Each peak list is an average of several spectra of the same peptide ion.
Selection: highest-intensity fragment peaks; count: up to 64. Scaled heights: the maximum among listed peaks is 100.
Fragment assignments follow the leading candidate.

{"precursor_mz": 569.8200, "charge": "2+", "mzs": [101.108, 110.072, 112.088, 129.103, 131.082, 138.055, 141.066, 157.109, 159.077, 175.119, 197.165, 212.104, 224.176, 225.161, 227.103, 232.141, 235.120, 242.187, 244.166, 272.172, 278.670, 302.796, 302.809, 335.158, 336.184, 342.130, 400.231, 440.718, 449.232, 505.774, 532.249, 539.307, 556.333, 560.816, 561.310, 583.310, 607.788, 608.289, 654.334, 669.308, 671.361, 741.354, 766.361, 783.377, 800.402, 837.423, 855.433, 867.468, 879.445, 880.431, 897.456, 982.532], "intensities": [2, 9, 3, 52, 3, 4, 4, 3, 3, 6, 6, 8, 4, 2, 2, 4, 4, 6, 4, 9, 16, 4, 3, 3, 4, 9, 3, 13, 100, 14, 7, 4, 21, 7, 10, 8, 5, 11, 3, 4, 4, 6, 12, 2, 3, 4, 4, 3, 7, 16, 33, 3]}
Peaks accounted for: 175.119 (y1 +R), 272.172 (y2 +P), 556.333 (y4 +QR), 278.670 (y4²⁺), 671.361 (y5 +D), 336.184 (y5²⁺), 800.402 (y6 +E), 897.456 (y7 +P), 449.232 (y7²⁺), 505.774 (y8²⁺ +L), 242.187 (b2 +KL), 583.310 (b5 +PED), 867.468 (b7 +QR), 157.109 (y1-H2O), 539.307 (y4-NH3), 654.334 (y5-NH3), 783.377 (y6-NH3), 879.445 (y7-H2O), 880.431 (y7-NH3), 440.718 (y7-NH3²⁺), 224.176 (b2-H2O), 225.161 (b2-NH3), 101.108 (a1), 560.816 (p-H2O²⁺), 561.310 (p-NH3²⁺), 227.103 (int PE), 342.130 (int PED), 112.088 (immonium R-NH3)
Call: KLPEDQRPR
Estimated confidence: 99%
PTMs: none
Formula: C48H83N17O15
Calculated mass: 1137.6255 Da
Backbone bonds with an ion: 7 of 8
Stretches of unproven order: Q6-R7

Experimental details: The origin of the sample is Escherichia coli. Fragmentation type: HCD.